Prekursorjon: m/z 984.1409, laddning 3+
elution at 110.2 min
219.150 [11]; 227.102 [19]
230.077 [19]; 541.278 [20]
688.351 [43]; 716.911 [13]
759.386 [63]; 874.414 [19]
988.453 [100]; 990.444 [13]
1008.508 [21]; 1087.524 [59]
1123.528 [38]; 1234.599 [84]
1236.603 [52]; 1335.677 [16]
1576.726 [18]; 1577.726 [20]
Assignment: NDPELGKYWASLGDGIFVNDAFGTAHR
Estimated confidence: probable, 90%
Calculated mass: 2949.4046 Da | Matched intensity: 80% | Cleavages seen: 9 of 26 | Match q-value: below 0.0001 | Source protein: Phosphoglycerate kinase (pgk, Q8DVV2) | Location: 131-157 | Organism: Streptococcus mutans | Measured neutral mass: 2949.401 Da
Peaks accounted for: 988.453 y9 | 1234.599 y11 | 759.386 y7 | 1087.524 y10 | 688.351 y6 | 1123.528 b21-NH3(2+) | 1577.726 y15 13C | 541.278 y5 | 874.414 y8 | 230.077 b2 | 227.102 internal PE | 1576.726 y15

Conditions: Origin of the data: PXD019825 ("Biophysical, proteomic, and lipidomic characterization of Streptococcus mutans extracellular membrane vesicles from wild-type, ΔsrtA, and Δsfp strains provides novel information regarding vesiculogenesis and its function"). Material from Streptococcus mutans serotype C was analysed. Sample details: material: cytoplasmic membrane; medium: Terleckyj defined medium; genotype: sfp deletion. Digestion: trypsin. For these measurements the instrument was Q Exactive HF.